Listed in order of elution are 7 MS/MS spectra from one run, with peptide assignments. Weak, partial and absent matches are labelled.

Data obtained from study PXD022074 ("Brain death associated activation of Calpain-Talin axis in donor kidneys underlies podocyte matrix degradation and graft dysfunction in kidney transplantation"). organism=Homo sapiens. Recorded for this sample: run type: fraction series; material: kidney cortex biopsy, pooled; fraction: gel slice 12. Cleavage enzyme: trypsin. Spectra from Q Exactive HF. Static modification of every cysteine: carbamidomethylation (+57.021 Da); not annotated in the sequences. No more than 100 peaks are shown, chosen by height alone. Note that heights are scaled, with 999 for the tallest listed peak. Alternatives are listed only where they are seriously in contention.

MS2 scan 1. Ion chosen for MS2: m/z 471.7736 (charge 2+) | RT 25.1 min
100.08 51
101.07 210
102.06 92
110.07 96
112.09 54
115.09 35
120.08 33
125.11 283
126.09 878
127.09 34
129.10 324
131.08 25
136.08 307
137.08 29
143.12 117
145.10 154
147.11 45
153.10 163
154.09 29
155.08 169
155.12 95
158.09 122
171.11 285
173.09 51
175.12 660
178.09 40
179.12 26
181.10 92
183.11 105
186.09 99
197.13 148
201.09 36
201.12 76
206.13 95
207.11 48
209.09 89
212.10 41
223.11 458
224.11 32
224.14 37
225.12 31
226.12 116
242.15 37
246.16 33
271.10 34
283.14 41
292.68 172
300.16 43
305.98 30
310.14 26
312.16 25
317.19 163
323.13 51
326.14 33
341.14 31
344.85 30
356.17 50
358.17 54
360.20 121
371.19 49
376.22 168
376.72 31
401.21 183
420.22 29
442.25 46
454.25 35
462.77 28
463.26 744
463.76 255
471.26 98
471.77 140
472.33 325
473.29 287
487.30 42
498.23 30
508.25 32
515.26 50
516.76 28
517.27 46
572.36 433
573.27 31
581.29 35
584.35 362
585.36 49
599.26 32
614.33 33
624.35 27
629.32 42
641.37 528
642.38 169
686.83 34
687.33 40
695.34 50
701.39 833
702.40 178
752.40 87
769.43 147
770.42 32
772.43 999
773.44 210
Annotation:
175.12 y1 +R
246.16 y2 +A
360.20 y3 +N
572.36 y5 +VI
701.39 y6 +E
772.43 y7 +A
171.11 b1 +[+42.0106]-K
242.15 b2 +A
371.19 b3 +E
158.09 y1-NH3
224.14 b2-H2O
225.12 b2-NH3
143.12 a1
463.26 precursor-NH3++
471.77 precursor++
102.06 imm(E)
112.09 imm(R-NH3)
463.76 precursor-NH3++ M+1
702.40 y6 M+1
773.44 y7 M+1
Call: [+42.0106]-KAEVINAR - 90%
Theoretical neutral mass: 941.5294 Da
Intensity explained: 39%

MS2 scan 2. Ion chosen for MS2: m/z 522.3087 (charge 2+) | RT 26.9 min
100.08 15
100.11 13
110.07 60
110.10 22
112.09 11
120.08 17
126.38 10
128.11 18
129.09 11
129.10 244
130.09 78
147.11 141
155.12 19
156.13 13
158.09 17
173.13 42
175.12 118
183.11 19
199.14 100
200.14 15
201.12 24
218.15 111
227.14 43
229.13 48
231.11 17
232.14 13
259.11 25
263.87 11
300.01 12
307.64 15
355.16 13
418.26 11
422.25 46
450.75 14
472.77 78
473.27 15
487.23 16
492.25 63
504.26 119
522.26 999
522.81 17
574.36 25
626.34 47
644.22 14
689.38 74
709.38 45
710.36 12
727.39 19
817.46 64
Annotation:
147.11 y1 +K
218.15 y2 +A
418.26 y4 +TV
574.36 y6 +GV
689.38 y7 +D
817.46 y8 +K
227.14 b2 +[+26.0157]-VT
626.34 b6
727.39 b7 +T
129.10 y1-H2O
130.09 y1-NH3
201.12 y2-NH3
450.75 y9-H2O++
709.38 b7-H2O
710.36 b7-NH3
199.14 a2
Call: [+26.0157]-VTKDGVTVAK - 55%

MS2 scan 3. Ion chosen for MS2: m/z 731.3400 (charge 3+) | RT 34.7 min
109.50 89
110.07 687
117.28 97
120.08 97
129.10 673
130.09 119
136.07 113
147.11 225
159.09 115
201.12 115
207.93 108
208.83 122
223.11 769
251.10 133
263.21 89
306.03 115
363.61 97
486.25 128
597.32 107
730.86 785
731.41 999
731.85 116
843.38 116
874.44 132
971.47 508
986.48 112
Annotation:
147.11 y1 +K
874.44 y7
971.47 y8 +P
486.25 y8++
251.10 b2 +SY
129.10 y1-H2O
130.09 y1-NH3
223.11 a2
110.07 imm(H)
136.07 imm(Y)
159.09 imm(W)
Call: SYSADGKGTESHPPEDSWLK via the M+1 peak - 60%

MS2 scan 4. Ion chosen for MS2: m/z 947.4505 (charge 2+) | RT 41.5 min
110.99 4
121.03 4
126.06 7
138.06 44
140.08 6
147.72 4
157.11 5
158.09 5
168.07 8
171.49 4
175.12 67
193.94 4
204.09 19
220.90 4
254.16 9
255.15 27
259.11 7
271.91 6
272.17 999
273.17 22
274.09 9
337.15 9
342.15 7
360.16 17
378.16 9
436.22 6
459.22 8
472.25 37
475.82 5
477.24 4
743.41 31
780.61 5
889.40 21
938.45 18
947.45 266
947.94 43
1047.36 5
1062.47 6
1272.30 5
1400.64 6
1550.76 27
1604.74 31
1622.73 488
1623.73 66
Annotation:
175.12 y1 +R
272.17 y2 +P
743.41 y6
378.16 b3 +[+42.0106]-FST
477.24 b4 +V
1622.73 b16
157.11 y1-H2O
158.09 y1-NH3
254.16 y2-H2O
255.15 y2-NH3
1400.64 y14-NH3
259.11 b2-H2O
360.16 b3-H2O
459.22 b4-H2O
1604.74 b16-H2O
938.45 precursor-H2O++
947.45 precursor++
472.25 internal DTVR
273.17 y2 M+1
1623.73 b16 M+1
Call: [+42.0106]-FSTVAGESGSADTVRDPR - 35%

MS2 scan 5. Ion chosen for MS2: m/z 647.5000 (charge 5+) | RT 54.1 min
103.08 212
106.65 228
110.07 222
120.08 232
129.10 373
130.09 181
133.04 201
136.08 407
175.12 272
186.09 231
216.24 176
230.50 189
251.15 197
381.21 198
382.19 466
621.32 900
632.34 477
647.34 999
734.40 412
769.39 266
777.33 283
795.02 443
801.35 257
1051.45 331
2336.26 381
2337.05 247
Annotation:
175.12 y1 +R
632.34 y5
769.39 y6 +H
1051.45 y15++
251.15 b2 +IH
382.19 b3 +M
621.32 b6 +PAA
734.40 b7 +L
186.09 internal AN
110.07 imm(H)
133.04 imm(C(cam))
136.08 imm(Y)
Call: IHMPAALVANLCDDRYNWCYHTEVQR via the M+1 peak - 45%; else IHMPAALVAN[+0.9840]LCDDRYNWCYHTEVQR - 35%; else IHMPAALVANLCDDRYN[+0.9840]WCYHTEVQR - 5%
Either deamidation, or the instrument picked a heavier isotope.
Protein's organism: Homo sapiens

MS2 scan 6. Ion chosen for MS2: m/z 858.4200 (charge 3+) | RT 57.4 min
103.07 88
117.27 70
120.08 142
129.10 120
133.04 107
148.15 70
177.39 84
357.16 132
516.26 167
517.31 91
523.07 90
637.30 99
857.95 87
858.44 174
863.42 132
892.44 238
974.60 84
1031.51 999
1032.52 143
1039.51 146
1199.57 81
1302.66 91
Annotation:
517.31 y5
863.42 y9
1031.51 y11 +PA
516.26 y11++
637.30 b6
892.44 b9 +IAA
1039.51 b10 +F
1199.57 b11 +C
120.08 imm(F)
133.04 imm(C(cam))
1032.52 y11 M+1
Call: [+42.0106]-LASGEHIAAFCLTEPASGSDAASIR - 35%

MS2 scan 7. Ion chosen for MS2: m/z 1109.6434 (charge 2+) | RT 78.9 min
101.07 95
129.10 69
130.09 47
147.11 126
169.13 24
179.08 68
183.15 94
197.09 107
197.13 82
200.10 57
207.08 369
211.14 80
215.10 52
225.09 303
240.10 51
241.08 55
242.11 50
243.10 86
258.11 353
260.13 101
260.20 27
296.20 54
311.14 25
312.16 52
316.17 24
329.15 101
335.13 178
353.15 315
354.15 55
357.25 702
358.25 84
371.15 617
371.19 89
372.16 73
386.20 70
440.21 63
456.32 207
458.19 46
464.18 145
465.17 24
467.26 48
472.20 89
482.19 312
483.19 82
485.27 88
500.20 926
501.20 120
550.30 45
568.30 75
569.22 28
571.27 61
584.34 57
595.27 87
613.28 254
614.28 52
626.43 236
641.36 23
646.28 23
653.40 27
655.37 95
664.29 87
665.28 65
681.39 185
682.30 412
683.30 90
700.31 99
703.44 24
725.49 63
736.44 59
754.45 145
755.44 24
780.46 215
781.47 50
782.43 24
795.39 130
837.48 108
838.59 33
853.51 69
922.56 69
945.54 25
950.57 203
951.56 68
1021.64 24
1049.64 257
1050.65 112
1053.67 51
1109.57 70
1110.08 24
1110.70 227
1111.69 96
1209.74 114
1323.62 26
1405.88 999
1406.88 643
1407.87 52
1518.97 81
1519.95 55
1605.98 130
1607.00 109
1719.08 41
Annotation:
147.11 y1 +K
260.20 y2 +L
357.25 y3 +P
456.32 y4 +V
626.43 y6 +GL
725.49 y7 +V
1053.67 y10 +SQL
1209.74 y12 +VG
1405.88 y14 +PV
703.44 y14++
1518.97 y15 +L
1605.98 y16 +S
1719.08 y17 +L
243.10 b2 +[+42.0106]-EA
371.15 b3 +Q
500.20 b4 +E
613.28 b5 +L
700.31 b6 +S
129.10 y1-H2O
130.09 y1-NH3
225.09 b2-H2O
353.15 b3-H2O
482.19 b4-H2O
595.27 b5-H2O
682.30 b6-H2O
795.39 b7-H2O
215.10 a2
472.20 a4
169.13 internal PV-CO
183.15 internal LP-CO
197.13 internal PV
200.10 internal AQ
211.14 internal LP
240.10 internal QE-H2O
258.11 internal QE
296.20 internal PVV
311.14 internal AQE-H2O
329.15 internal AQE
371.19 internal QEL
386.20 internal GSQL
101.07 imm(Q)
358.25 y3 M+1
372.16 b3 M+1
483.19 b4-H2O M+1
501.20 b4 M+1
614.28 b5 M+1
683.30 b6-H2O M+1
1406.88 y14 M+1
1407.87 y14 M+2
1607.00 y16 M+1
Call: [+42.0106]-EAQELSLPVVGSQLVGLVPLK - 90%
Theoretical neutral mass: 2217.2620 Da
Intensity explained: 68%
Protein's organism: Homo sapiens